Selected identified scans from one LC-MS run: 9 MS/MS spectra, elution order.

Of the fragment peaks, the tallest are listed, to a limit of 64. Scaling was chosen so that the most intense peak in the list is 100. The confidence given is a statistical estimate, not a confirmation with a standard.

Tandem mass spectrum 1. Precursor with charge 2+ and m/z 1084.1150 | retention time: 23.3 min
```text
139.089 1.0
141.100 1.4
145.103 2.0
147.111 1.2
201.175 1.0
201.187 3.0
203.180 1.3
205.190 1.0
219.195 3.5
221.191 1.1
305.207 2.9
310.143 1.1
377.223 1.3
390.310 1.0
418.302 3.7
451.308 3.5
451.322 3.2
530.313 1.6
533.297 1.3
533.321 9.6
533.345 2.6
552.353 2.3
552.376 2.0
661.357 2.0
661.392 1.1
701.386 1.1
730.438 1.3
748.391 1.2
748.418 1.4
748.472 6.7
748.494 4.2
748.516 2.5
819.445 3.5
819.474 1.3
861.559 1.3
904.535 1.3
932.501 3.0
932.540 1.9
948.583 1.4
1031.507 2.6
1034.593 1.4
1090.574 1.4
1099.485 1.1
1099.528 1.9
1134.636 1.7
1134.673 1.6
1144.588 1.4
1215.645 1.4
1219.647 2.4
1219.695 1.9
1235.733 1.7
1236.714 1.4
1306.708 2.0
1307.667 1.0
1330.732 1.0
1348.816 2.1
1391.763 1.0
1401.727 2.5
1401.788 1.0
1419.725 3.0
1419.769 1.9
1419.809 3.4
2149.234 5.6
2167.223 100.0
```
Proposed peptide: [iTRAQ8plex]-IDQSALTGESLPVTK[iTRAQ8plex], 0.99
Calculated monoisotopic mass: 2166.2357 Da
Measured neutral mass: 2166.215 Da
Order not shown by the fragments: P12-V13
Ion assignments:
```text
139.089 1.0 = n/a
141.100 1.4 = n/a
145.103 2.0 = n/a
147.111 1.2 = n/a
201.175 1.0 = n/a
201.187 3.0 = n/a
203.180 1.3 = n/a
205.190 1.0 = n/a
219.195 3.5 = n/a
221.191 1.1 = n/a
305.207 2.9 = n/a
310.143 1.1 = n/a
377.223 1.3 = n/a
390.310 1.0 = a_1
418.302 3.7 = b_1
451.308 3.5 = n/a
451.322 3.2 = y_1
530.313 1.6 = y_7-H2O 2+
533.297 1.3 = n/a
533.321 9.6 = b_2
533.345 2.6 = n/a
552.353 2.3 = n/a
552.376 2.0 = y_2
661.357 2.0 = n/a
661.392 1.1 = b_3
701.386 1.1 = n/a
730.438 1.3 = n/a
748.391 1.2 = n/a
748.418 1.4 = b_4
748.472 6.7 = n/a
748.494 4.2 = y_4
748.516 2.5 = n/a
819.445 3.5 = b_5
819.474 1.3 = n/a
861.559 1.3 = y_5
904.535 1.3 = a_6
932.501 3.0 = n/a
932.540 1.9 = b_6
948.583 1.4 = y_6
1031.507 2.6 = n/a
1034.593 1.4 = n/a
1090.574 1.4 = b_8
1099.485 1.1 = n/a
1099.528 1.9 = n/a
1134.636 1.7 = n/a
1134.673 1.6 = y_8
1144.588 1.4 = n/a
1215.645 1.4 = n/a
1219.647 2.4 = b_9
1219.695 1.9 = n/a
1235.733 1.7 = y_9
1236.714 1.4 = n/a
1306.708 2.0 = b_10
1307.667 1.0 = n/a
1330.732 1.0 = n/a
1348.816 2.1 = y_10
1391.763 1.0 = a_11
1401.727 2.5 = b_11-H2O
1401.788 1.0 = y_11-H2O
1419.725 3.0 = n/a
1419.769 1.9 = b_11
1419.809 3.4 = y_11
2149.234 5.6 = n/a
2167.223 100.0 = n/a
```

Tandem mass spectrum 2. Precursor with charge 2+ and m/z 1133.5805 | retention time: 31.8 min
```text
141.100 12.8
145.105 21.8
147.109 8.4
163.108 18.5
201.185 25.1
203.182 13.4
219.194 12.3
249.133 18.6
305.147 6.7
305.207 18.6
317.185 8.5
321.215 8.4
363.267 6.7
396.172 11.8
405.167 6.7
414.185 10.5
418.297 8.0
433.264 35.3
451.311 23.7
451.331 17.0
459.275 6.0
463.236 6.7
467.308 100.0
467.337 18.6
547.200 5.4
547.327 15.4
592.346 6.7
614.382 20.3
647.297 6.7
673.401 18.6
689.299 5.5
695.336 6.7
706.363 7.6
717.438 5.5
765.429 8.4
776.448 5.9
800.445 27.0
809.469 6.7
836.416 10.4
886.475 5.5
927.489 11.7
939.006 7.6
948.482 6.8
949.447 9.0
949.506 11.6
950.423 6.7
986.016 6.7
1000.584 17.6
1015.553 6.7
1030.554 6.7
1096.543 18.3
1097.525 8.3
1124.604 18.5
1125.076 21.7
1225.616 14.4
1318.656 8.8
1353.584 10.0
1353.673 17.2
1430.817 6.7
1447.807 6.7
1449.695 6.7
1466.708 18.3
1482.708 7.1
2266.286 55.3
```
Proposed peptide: [iTRAQ8plex]-QNC[Carbamidomethyl]ELFEQLGEYK[iTRAQ8plex], 0.99
Calculated monoisotopic mass: 2265.1561 Da
Measured neutral mass: 2265.146 Da
Order not shown by the fragments: C3-E4, G10-E11
Ion assignments:
```text
141.100 12.8 = n/a
145.105 21.8 = n/a
147.109 8.4 = n/a
163.108 18.5 = n/a
201.185 25.1 = n/a
203.182 13.4 = n/a
219.194 12.3 = n/a
249.133 18.6 = n/a
305.147 6.7 = n/a
305.207 18.6 = n/a
317.185 8.5 = n/a
321.215 8.4 = n/a
363.267 6.7 = n/a
396.172 11.8 = n/a
405.167 6.7 = n/a
414.185 10.5 = n/a
418.297 8.0 = n/a
433.264 35.3 = b_1
451.311 23.7 = y_1
451.331 17.0 = n/a
459.275 6.0 = n/a
463.236 6.7 = n/a
467.308 100.0 = n/a
467.337 18.6 = n/a
547.200 5.4 = n/a
547.327 15.4 = b_2
592.346 6.7 = n/a
614.382 20.3 = y_2
647.297 6.7 = n/a
673.401 18.6 = n/a
689.299 5.5 = n/a
695.336 6.7 = n/a
706.363 7.6 = n/a
717.438 5.5 = n/a
765.429 8.4 = n/a
776.448 5.9 = n/a
800.445 27.0 = y_4
809.469 6.7 = n/a
836.416 10.4 = b_4
886.475 5.5 = n/a
927.489 11.7 = n/a
939.006 7.6 = n/a
948.482 6.8 = n/a
949.447 9.0 = b_5
949.506 11.6 = n/a
950.423 6.7 = n/a
986.016 6.7 = n/a
1000.584 17.6 = n/a
1015.553 6.7 = n/a
1030.554 6.7 = n/a
1096.543 18.3 = b_6
1097.525 8.3 = n/a
1124.604 18.5 = precursor-H2O 2+
1125.076 21.7 = precursor-NH3 2+
1225.616 14.4 = b_7
1318.656 8.8 = n/a
1353.584 10.0 = n/a
1353.673 17.2 = b_8
1430.817 6.7 = y_9
1447.807 6.7 = n/a
1449.695 6.7 = b_9-NH3
1466.708 18.3 = b_9
1482.708 7.1 = n/a
2266.286 55.3 = n/a
```

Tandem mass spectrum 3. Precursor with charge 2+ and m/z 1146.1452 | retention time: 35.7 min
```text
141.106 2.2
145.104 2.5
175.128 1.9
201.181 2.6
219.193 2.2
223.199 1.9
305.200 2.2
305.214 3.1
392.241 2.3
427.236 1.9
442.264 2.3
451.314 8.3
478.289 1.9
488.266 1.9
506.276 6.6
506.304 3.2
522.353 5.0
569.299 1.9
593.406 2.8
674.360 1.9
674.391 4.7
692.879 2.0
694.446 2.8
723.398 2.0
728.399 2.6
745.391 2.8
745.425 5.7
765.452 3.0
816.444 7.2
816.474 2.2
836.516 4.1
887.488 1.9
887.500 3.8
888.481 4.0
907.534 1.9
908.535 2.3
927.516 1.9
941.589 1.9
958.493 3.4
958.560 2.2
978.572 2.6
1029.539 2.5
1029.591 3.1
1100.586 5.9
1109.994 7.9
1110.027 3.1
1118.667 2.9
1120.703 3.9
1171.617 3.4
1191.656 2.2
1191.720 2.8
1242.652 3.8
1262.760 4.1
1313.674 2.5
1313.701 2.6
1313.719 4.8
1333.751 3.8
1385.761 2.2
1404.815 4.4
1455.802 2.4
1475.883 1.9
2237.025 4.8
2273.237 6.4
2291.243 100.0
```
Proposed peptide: [iTRAQ8plex]-SNPAAAAAAAAAAAAAATAAK[iTRAQ8plex], 0.99
Calculated monoisotopic mass: 2290.2855 Da
Measured neutral mass: 2290.276 Da
Order not shown by the fragments: P3-A4
Ion assignments:
```text
141.106 2.2 = n/a
145.104 2.5 = n/a
175.128 1.9 = n/a
201.181 2.6 = n/a
219.193 2.2 = n/a
223.199 1.9 = n/a
305.200 2.2 = n/a
305.214 3.1 = intact tag
392.241 2.3 = b_1
427.236 1.9 = n/a
442.264 2.3 = n/a
451.314 8.3 = y_1
478.289 1.9 = a_2
488.266 1.9 = b_2-H2O
506.276 6.6 = b_2
506.304 3.2 = n/a
522.353 5.0 = y_2
569.299 1.9 = n/a
593.406 2.8 = y_3
674.360 1.9 = n/a
674.391 4.7 = b_4
692.879 2.0 = n/a
694.446 2.8 = y_4
723.398 2.0 = n/a
728.399 2.6 = b_5-NH3
745.391 2.8 = n/a
745.425 5.7 = b_5
765.452 3.0 = y_5
816.444 7.2 = b_6
816.474 2.2 = n/a
836.516 4.1 = y_6
887.488 1.9 = b_7
887.500 3.8 = n/a
888.481 4.0 = n/a
907.534 1.9 = y_7
908.535 2.3 = n/a
927.516 1.9 = n/a
941.589 1.9 = n/a
958.493 3.4 = b_8
958.560 2.2 = n/a
978.572 2.6 = y_8
1029.539 2.5 = b_9
1029.591 3.1 = n/a
1100.586 5.9 = b_10
1109.994 7.9 = n/a
1110.027 3.1 = n/a
1118.667 2.9 = n/a
1120.703 3.9 = y_10
1171.617 3.4 = b_11
1191.656 2.2 = n/a
1191.720 2.8 = y_11
1242.652 3.8 = b_12
1262.760 4.1 = y_12
1313.674 2.5 = n/a
1313.701 2.6 = n/a
1313.719 4.8 = b_13
1333.751 3.8 = y_13
1385.761 2.2 = n/a
1404.815 4.4 = y_14
1455.802 2.4 = b_15
1475.883 1.9 = y_15
2237.025 4.8 = n/a
2273.237 6.4 = n/a
2291.243 100.0 = n/a
```

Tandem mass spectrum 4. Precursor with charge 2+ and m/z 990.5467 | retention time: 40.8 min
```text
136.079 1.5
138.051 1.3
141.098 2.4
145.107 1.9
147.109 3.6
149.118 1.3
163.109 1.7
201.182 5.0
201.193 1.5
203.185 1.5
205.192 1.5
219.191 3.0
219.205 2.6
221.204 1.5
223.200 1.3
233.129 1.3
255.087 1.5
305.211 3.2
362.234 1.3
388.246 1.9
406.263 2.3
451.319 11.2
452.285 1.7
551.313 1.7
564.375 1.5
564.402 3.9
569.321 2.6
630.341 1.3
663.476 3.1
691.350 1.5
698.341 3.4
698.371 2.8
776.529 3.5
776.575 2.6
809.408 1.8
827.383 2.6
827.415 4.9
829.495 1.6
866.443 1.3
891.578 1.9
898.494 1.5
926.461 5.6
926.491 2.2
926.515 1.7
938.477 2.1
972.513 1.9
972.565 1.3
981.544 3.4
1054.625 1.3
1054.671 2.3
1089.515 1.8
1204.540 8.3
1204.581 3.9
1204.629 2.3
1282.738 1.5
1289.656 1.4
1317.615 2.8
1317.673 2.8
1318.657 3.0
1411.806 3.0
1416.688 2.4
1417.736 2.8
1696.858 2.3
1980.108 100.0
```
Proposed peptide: [iTRAQ8plex]-TYEEVYDLVIK[iTRAQ8plex], 0.99
Calculated monoisotopic mass: 1979.1077 Da
Measured neutral mass: 1979.079 Da
Order not shown by the fragments: none
Ion assignments:
```text
136.079 1.5 = n/a
138.051 1.3 = n/a
141.098 2.4 = n/a
145.107 1.9 = n/a
147.109 3.6 = n/a
149.118 1.3 = n/a
163.109 1.7 = n/a
201.182 5.0 = n/a
201.193 1.5 = n/a
203.185 1.5 = n/a
205.192 1.5 = n/a
219.191 3.0 = n/a
219.205 2.6 = n/a
221.204 1.5 = n/a
223.200 1.3 = n/a
233.129 1.3 = n/a
255.087 1.5 = n/a
305.211 3.2 = intact tag
362.234 1.3 = n/a
388.246 1.9 = n/a
406.263 2.3 = b_1
451.319 11.2 = y_1
452.285 1.7 = n/a
551.313 1.7 = b_2-H2O
564.375 1.5 = n/a
564.402 3.9 = y_2
569.321 2.6 = b_2
630.341 1.3 = n/a
663.476 3.1 = y_3
691.350 1.5 = n/a
698.341 3.4 = n/a
698.371 2.8 = b_3
776.529 3.5 = n/a
776.575 2.6 = y_4
809.408 1.8 = b_4-H2O
827.383 2.6 = n/a
827.415 4.9 = b_4
829.495 1.6 = n/a
866.443 1.3 = n/a
891.578 1.9 = y_5
898.494 1.5 = a_5
926.461 5.6 = n/a
926.491 2.2 = b_5
926.515 1.7 = n/a
938.477 2.1 = n/a
972.513 1.9 = n/a
972.565 1.3 = n/a
981.544 3.4 = precursor-H2O 2+
1054.625 1.3 = y_6
1054.671 2.3 = n/a
1089.515 1.8 = b_6
1204.540 8.3 = n/a
1204.581 3.9 = b_7
1204.629 2.3 = n/a
1282.738 1.5 = y_8
1289.656 1.4 = a_8
1317.615 2.8 = n/a
1317.673 2.8 = b_8
1318.657 3.0 = b_8 13C
1411.806 3.0 = y_9
1416.688 2.4 = b_9
1417.736 2.8 = n/a
1696.858 2.3 = n/a
1980.108 100.0 = precursor
```

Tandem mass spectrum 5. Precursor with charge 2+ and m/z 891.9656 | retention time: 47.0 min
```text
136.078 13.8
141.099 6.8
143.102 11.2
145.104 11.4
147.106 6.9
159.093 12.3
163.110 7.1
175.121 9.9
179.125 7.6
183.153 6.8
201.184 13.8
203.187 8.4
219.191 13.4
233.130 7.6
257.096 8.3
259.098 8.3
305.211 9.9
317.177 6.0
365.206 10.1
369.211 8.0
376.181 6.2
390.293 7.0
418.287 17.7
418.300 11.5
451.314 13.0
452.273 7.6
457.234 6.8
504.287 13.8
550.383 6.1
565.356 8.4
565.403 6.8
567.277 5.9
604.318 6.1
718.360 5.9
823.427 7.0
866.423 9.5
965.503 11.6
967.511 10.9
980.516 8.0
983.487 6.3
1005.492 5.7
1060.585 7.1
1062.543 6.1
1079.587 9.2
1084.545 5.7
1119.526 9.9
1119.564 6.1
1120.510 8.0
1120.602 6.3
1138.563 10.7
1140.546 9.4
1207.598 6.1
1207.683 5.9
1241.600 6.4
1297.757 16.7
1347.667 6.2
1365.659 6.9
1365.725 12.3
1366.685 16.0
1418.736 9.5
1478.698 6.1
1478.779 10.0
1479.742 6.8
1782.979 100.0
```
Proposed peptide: [iTRAQ8plex]-IFVGGLSWDVTER, 0.90
Calculated monoisotopic mass: 1781.9619 Da
Measured neutral mass: 1781.917 Da
Order not shown by the fragments: L6-D9, V10-E12
Ion assignments:
```text
136.078 13.8 = n/a
141.099 6.8 = n/a
143.102 11.2 = n/a
145.104 11.4 = n/a
147.106 6.9 = n/a
159.093 12.3 = imm W
163.110 7.1 = n/a
175.121 9.9 = y_1
179.125 7.6 = n/a
183.153 6.8 = n/a
201.184 13.8 = n/a
203.187 8.4 = n/a
219.191 13.4 = n/a
233.130 7.6 = n/a
257.096 8.3 = n/a
259.098 8.3 = n/a
305.211 9.9 = intact tag
317.177 6.0 = n/a
365.206 10.1 = n/a
369.211 8.0 = n/a
376.181 6.2 = n/a
390.293 7.0 = a_1
418.287 17.7 = n/a
418.300 11.5 = b_1
451.314 13.0 = n/a
452.273 7.6 = n/a
457.234 6.8 = n/a
504.287 13.8 = y_4
550.383 6.1 = n/a
565.356 8.4 = b_2
565.403 6.8 = n/a
567.277 5.9 = n/a
604.318 6.1 = n/a
718.360 5.9 = n/a
823.427 7.0 = n/a
866.423 9.5 = n/a
965.503 11.6 = n/a
967.511 10.9 = n/a
980.516 8.0 = n/a
983.487 6.3 = n/a
1005.492 5.7 = y_8
1060.585 7.1 = n/a
1062.543 6.1 = y_9
1079.587 9.2 = n/a
1084.545 5.7 = n/a
1119.526 9.9 = y_10
1119.564 6.1 = n/a
1120.510 8.0 = n/a
1120.602 6.3 = n/a
1138.563 10.7 = n/a
1140.546 9.4 = n/a
1207.598 6.1 = n/a
1207.683 5.9 = n/a
1241.600 6.4 = n/a
1297.757 16.7 = n/a
1347.667 6.2 = y_12-H2O
1365.659 6.9 = y_12
1365.725 12.3 = n/a
1366.685 16.0 = n/a
1418.736 9.5 = n/a
1478.698 6.1 = n/a
1478.779 10.0 = n/a
1479.742 6.8 = n/a
1782.979 100.0 = precursor
```

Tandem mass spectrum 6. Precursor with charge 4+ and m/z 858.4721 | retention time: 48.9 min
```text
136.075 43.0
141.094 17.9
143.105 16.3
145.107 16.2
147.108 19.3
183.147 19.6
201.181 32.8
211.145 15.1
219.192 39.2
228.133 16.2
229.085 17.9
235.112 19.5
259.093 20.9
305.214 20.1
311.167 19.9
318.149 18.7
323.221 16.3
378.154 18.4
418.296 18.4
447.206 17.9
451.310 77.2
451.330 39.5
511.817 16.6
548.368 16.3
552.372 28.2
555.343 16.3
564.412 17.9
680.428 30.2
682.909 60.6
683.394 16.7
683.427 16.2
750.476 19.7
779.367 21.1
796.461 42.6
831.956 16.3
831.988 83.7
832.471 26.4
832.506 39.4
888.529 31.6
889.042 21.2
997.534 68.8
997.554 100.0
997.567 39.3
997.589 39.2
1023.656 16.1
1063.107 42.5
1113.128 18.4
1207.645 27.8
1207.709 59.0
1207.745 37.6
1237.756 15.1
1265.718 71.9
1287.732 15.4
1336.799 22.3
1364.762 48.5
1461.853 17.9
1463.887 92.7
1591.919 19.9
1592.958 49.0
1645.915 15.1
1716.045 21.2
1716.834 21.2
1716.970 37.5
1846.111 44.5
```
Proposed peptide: [iTRAQ8plex]-K[iTRAQ8plex]WVGGEVVQALAYDVPIPGYQTK[iTRAQ8plex], 0.99
Calculated monoisotopic mass: 3429.9428 Da
Measured neutral mass: 3429.859 Da
Order not shown by the fragments: K1-V3, G4-E6, A12-D14, P16-I17, P18-Y20
Ion assignments:
```text
136.075 43.0 = imm Y
141.094 17.9 = n/a
143.105 16.3 = n/a
145.107 16.2 = n/a
147.108 19.3 = n/a
183.147 19.6 = int(PI-CO)
201.181 32.8 = n/a
211.145 15.1 = int(PI)
219.192 39.2 = n/a
228.133 16.2 = int(VQ)
229.085 17.9 = n/a
235.112 19.5 = n/a
259.093 20.9 = n/a
305.214 20.1 = intact tag
311.167 19.9 = n/a
318.149 18.7 = n/a
323.221 16.3 = n/a
378.154 18.4 = n/a
418.296 18.4 = n/a
447.206 17.9 = n/a
451.310 77.2 = y_1
451.330 39.5 = n/a
511.817 16.6 = b_3 2+
548.368 16.3 = n/a
552.372 28.2 = y_2
555.343 16.3 = n/a
564.412 17.9 = n/a
680.428 30.2 = y_3
682.909 60.6 = b_7 2+
683.394 16.7 = n/a
683.427 16.2 = n/a
750.476 19.7 = n/a
779.367 21.1 = n/a
796.461 42.6 = b_9 2+
831.956 16.3 = n/a
831.988 83.7 = b_10 2+
832.471 26.4 = n/a
832.506 39.4 = n/a
888.529 31.6 = b_11 2+
889.042 21.2 = b_11 2+ 13C
997.534 68.8 = n/a
997.554 100.0 = n/a
997.567 39.3 = y_6
997.589 39.2 = n/a
1023.656 16.1 = n/a
1063.107 42.5 = b_14 2+
1113.128 18.4 = n/a
1207.645 27.8 = n/a
1207.709 59.0 = y_8
1207.745 37.6 = n/a
1237.756 15.1 = a_6
1265.718 71.9 = b_6
1287.732 15.4 = n/a
1336.799 22.3 = a_7
1364.762 48.5 = b_7
1461.853 17.9 = n/a
1463.887 92.7 = b_8
1591.919 19.9 = b_9
1592.958 49.0 = n/a
1645.915 15.1 = b_10-NH3
1716.045 21.2 = n/a
1716.834 21.2 = n/a
1716.970 37.5 = n/a
1846.111 44.5 = n/a
```

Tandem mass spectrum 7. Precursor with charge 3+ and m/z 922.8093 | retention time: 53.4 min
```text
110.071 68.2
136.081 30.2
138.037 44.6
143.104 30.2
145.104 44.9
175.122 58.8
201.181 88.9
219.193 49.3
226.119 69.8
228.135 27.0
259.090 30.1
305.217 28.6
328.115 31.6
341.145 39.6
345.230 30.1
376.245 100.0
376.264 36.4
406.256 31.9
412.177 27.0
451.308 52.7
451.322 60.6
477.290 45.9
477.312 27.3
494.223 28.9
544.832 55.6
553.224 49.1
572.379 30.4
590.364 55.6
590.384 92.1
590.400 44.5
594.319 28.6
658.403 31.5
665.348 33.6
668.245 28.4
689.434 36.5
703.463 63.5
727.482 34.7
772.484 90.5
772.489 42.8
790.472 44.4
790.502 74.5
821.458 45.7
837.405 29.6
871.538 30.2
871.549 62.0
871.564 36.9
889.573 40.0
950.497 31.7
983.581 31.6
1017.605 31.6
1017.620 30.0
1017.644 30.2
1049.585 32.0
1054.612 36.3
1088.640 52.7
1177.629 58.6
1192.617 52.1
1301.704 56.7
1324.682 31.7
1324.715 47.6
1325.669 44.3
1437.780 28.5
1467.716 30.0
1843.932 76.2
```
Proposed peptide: [iTRAQ8plex]-AITVFSPDGHLFQVEYALEAVR, 0.99
Calculated monoisotopic mass: 2765.4695 Da
Measured neutral mass: 2765.406 Da
Order not shown by the fragments: I2-T3, F5-S6, P7-G9, A17-E19, A20-V21
Ion assignments:
```text
110.071 68.2 = imm H
136.081 30.2 = n/a
138.037 44.6 = n/a
143.104 30.2 = n/a
145.104 44.9 = n/a
175.122 58.8 = y_1
201.181 88.9 = n/a
219.193 49.3 = n/a
226.119 69.8 = n/a
228.135 27.0 = n/a
259.090 30.1 = n/a
305.217 28.6 = intact tag
328.115 31.6 = n/a
341.145 39.6 = n/a
345.230 30.1 = y_3
376.245 100.0 = b_1
376.264 36.4 = n/a
406.256 31.9 = n/a
412.177 27.0 = n/a
451.308 52.7 = n/a
451.322 60.6 = n/a
477.290 45.9 = n/a
477.312 27.3 = n/a
494.223 28.9 = n/a
544.832 55.6 = n/a
553.224 49.1 = n/a
572.379 30.4 = b_3-H2O
590.364 55.6 = n/a
590.384 92.1 = b_3
590.400 44.5 = n/a
594.319 28.6 = n/a
658.403 31.5 = y_6
665.348 33.6 = b_10 2+
668.245 28.4 = n/a
689.434 36.5 = b_4
703.463 63.5 = n/a
727.482 34.7 = n/a
772.484 90.5 = n/a
772.489 42.8 = n/a
790.472 44.4 = n/a
790.502 74.5 = n/a
821.458 45.7 = y_7
837.405 29.6 = n/a
871.538 30.2 = n/a
871.549 62.0 = n/a
871.564 36.9 = n/a
889.573 40.0 = n/a
950.497 31.7 = y_8
983.581 31.6 = n/a
1017.605 31.6 = n/a
1017.620 30.0 = n/a
1017.644 30.2 = n/a
1049.585 32.0 = y_9
1054.612 36.3 = n/a
1088.640 52.7 = n/a
1177.629 58.6 = y_10
1192.617 52.1 = b_9
1301.704 56.7 = n/a
1324.682 31.7 = y_11
1324.715 47.6 = n/a
1325.669 44.3 = y_11 13C
1437.780 28.5 = y_12
1467.716 30.0 = n/a
1843.932 76.2 = y_16
```

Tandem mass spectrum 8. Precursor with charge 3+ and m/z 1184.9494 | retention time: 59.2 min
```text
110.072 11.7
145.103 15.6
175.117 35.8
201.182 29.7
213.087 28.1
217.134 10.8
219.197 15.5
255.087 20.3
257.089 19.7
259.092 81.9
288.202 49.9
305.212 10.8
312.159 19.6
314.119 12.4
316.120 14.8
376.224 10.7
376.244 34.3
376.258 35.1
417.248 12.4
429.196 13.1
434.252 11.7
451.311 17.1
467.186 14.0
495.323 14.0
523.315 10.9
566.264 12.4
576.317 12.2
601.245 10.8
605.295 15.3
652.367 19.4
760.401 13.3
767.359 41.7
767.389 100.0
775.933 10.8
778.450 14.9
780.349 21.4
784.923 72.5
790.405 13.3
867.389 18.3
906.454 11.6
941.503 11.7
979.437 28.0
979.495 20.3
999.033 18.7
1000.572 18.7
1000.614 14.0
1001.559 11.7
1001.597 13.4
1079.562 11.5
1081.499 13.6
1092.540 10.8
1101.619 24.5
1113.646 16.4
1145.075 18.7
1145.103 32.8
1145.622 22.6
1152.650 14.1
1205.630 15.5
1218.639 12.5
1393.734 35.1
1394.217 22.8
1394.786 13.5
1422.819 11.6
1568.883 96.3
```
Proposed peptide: [iTRAQ8plex]-AFEDPDIIHVDDVVDPVRDLEVITEELR, 0.99
Calculated monoisotopic mass: 3551.8302 Da
Measured neutral mass: 3551.826 Da
Order not shown by the fragments: P5-D6, H9-D11, V13-D15, P16-D19, L20-V22, I23-E25
Ion assignments:
```text
110.072 11.7 = imm H
145.103 15.6 = n/a
175.117 35.8 = y_1
201.182 29.7 = n/a
213.087 28.1 = int(DP)
217.134 10.8 = n/a
219.197 15.5 = n/a
255.087 20.3 = n/a
257.089 19.7 = n/a
259.092 81.9 = int(EE)
288.202 49.9 = y_2
305.212 10.8 = intact tag
312.159 19.6 = int(VDP)
314.119 12.4 = n/a
316.120 14.8 = n/a
376.224 10.7 = n/a
376.244 34.3 = b_1
376.258 35.1 = n/a
417.248 12.4 = y_3
429.196 13.1 = int(VDDV)
434.252 11.7 = n/a
451.311 17.1 = n/a
467.186 14.0 = int(HVDD)
495.323 14.0 = a_2
523.315 10.9 = b_2
566.264 12.4 = n/a
576.317 12.2 = int(PDIIH)
601.245 10.8 = n/a
605.295 15.3 = n/a
652.367 19.4 = b_3
760.401 13.3 = y_6
767.359 41.7 = n/a
767.389 100.0 = b_4
775.933 10.8 = y_13-H2O 2+
778.450 14.9 = n/a
780.349 21.4 = n/a
784.923 72.5 = y_13 2+
790.405 13.3 = n/a
867.389 18.3 = n/a
906.454 11.6 = n/a
941.503 11.7 = y_16 2+
979.437 28.0 = n/a
979.495 20.3 = b_6
999.033 18.7 = y_17 2+
1000.572 18.7 = n/a
1000.614 14.0 = n/a
1001.559 11.7 = n/a
1001.597 13.4 = n/a
1079.562 11.5 = n/a
1081.499 13.6 = n/a
1092.540 10.8 = b_7
1101.619 24.5 = y_9
1113.646 16.4 = n/a
1145.075 18.7 = n/a
1145.103 32.8 = n/a
1145.622 22.6 = n/a
1152.650 14.1 = n/a
1205.630 15.5 = b_8
1218.639 12.5 = n/a
1393.734 35.1 = y_24 2+
1394.217 22.8 = y_24 2+ 13C
1394.786 13.5 = n/a
1422.819 11.6 = n/a
1568.883 96.3 = y_13
```

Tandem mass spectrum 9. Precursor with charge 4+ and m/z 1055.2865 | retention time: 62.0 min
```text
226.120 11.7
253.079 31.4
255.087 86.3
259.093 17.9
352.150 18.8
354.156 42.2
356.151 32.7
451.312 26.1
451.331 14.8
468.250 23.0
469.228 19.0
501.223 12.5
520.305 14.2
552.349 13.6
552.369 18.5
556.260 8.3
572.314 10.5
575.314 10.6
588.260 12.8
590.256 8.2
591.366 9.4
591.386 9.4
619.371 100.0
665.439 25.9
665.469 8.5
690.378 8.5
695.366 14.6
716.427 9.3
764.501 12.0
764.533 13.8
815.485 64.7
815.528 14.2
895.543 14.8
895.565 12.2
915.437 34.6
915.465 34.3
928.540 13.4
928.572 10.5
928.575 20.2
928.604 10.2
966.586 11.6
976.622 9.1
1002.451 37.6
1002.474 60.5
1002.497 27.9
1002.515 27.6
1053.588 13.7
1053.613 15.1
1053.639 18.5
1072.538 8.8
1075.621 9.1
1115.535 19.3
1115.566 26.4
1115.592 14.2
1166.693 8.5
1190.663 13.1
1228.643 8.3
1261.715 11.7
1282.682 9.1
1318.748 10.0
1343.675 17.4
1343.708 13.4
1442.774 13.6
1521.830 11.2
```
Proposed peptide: [iTRAQ8plex]-SAGVPVIFDAGGMDSPIPQELLNYVDILSPNETELGR, 0.90
Calculated monoisotopic mass: 4217.1509 Da
Measured neutral mass: 4217.117 Da
Order not shown by the fragments: S1-G3, G12-Y24, P30-E32, T33-R37
Ion assignments:
```text
226.120 11.7 = n/a
253.079 31.4 = n/a
255.087 86.3 = n/a
259.093 17.9 = n/a
352.150 18.8 = n/a
354.156 42.2 = n/a
356.151 32.7 = n/a
451.312 26.1 = n/a
451.331 14.8 = n/a
468.250 23.0 = int(IPQE)
469.228 19.0 = n/a
501.223 12.5 = n/a
520.305 14.2 = b_3
552.349 13.6 = n/a
552.369 18.5 = n/a
556.260 8.3 = n/a
572.314 10.5 = int(PVIFD)
575.314 10.6 = y_5
588.260 12.8 = n/a
590.256 8.2 = n/a
591.366 9.4 = n/a
591.386 9.4 = n/a
619.371 100.0 = b_4
665.439 25.9 = n/a
665.469 8.5 = n/a
690.378 8.5 = n/a
695.366 14.6 = int(PQELLN)
716.427 9.3 = b_5
764.501 12.0 = n/a
764.533 13.8 = n/a
815.485 64.7 = b_6
815.528 14.2 = n/a
895.543 14.8 = n/a
895.565 12.2 = n/a
915.437 34.6 = n/a
915.465 34.3 = y_8
928.540 13.4 = n/a
928.572 10.5 = n/a
928.575 20.2 = b_7
928.604 10.2 = n/a
966.586 11.6 = n/a
976.622 9.1 = n/a
1002.451 37.6 = n/a
1002.474 60.5 = y_9
1002.497 27.9 = n/a
1002.515 27.6 = n/a
1053.588 13.7 = n/a
1053.613 15.1 = n/a
1053.639 18.5 = n/a
1072.538 8.8 = n/a
1075.621 9.1 = b_8
1115.535 19.3 = n/a
1115.566 26.4 = y_10
1115.592 14.2 = n/a
1166.693 8.5 = n/a
1190.663 13.1 = b_9
1228.643 8.3 = y_11
1261.715 11.7 = b_10
1282.682 9.1 = n/a
1318.748 10.0 = b_11
1343.675 17.4 = y_12
1343.708 13.4 = n/a
1442.774 13.6 = y_13
1521.830 11.2 = n/a
```

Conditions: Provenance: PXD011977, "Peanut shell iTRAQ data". The sample is from Arachis hypogaea. The sample: run type: fraction series; material: shell; extract: high-pH reversed-phase peptide fraction; itraq channels: mixed treatment conditions. enzyme=trypsin. The peptides were measured on TripleTOF 5600.